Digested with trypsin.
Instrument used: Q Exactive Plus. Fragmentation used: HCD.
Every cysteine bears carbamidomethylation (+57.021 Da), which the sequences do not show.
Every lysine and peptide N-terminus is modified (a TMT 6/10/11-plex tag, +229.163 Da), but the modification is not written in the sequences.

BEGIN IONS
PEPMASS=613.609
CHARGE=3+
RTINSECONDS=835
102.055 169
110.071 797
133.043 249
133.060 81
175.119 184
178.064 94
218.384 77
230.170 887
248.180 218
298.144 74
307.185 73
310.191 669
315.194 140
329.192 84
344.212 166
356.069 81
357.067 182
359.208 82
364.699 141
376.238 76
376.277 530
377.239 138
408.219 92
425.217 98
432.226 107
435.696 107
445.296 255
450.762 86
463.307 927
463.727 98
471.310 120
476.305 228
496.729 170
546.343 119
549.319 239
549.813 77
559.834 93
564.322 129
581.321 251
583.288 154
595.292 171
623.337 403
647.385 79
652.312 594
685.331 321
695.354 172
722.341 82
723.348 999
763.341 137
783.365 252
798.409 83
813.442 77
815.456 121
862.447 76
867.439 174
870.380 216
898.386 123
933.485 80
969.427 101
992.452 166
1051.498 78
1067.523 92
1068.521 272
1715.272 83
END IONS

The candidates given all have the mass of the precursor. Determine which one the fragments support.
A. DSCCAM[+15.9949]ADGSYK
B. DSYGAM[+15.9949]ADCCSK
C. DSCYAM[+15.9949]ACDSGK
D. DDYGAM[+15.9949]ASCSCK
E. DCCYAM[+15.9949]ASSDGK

Candidate B, DSYGAM[+15.9949]ADCCSK. Ion types: b and y; matched: 3 for A, 11 for B, 2 for C, 6 for D and 1 for E.

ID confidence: very high
Interpreted peaks: 376.277 y1, 463.307 y2, 623.337 y3, 783.365 y4, 898.386 y5, 969.427 y6, 432.226 b2, 595.292 b3, 652.312 b4, 723.348 b5, 870.380 b6, 445.296 y2-H2O, 992.452 b8-CH4SO, 695.354 a5, 133.043 immonium C(cam), 230.170 tag ion